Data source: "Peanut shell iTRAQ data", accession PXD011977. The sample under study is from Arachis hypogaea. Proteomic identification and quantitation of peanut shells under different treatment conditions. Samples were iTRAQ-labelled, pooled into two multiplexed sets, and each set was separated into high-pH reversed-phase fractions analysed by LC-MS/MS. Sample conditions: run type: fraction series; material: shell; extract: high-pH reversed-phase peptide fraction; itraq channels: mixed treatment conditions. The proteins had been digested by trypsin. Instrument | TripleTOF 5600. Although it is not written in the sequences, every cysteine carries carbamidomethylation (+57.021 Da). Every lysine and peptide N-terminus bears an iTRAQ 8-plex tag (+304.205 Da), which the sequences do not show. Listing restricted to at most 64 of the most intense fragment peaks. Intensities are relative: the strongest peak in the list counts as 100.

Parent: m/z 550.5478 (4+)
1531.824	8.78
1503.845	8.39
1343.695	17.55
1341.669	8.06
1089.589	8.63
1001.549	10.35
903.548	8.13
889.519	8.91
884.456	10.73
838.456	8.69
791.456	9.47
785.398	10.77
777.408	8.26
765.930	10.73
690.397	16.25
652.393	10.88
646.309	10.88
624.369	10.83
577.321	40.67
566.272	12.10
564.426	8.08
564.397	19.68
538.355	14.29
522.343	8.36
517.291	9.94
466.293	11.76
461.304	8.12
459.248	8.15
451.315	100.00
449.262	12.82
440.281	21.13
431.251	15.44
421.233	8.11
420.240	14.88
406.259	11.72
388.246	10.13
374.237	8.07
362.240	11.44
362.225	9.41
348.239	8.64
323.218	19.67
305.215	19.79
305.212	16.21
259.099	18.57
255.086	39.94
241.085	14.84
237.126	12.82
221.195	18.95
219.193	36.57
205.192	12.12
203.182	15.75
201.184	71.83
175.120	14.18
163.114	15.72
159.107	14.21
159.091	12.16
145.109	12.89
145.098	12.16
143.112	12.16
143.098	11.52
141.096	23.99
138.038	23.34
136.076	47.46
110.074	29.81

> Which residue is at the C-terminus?
K, that is, lysine.

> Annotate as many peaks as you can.
451.315 = y1 +K | 564.397 = y2 +I | 362.225 = b1 +G | 449.262 = b2 +S | 577.321 = b3 +Q | 690.397 = b4 +L | 791.456 = b5 +T | 431.251 = b2-H2O | 305.212 = whole tag

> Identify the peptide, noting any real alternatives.
GSQLTEEEEQSLIK (high, 99%)

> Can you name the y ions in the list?
y1 and y2.

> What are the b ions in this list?
b1, b2, b3, b4 and b5.

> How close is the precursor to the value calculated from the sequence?
-12.3 ppm, based on a calculated m/z of 550.5546.

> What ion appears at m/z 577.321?
m/z: 577.321 | Ion: b3 | Description: the first 3 residues (GSQ), charge 1+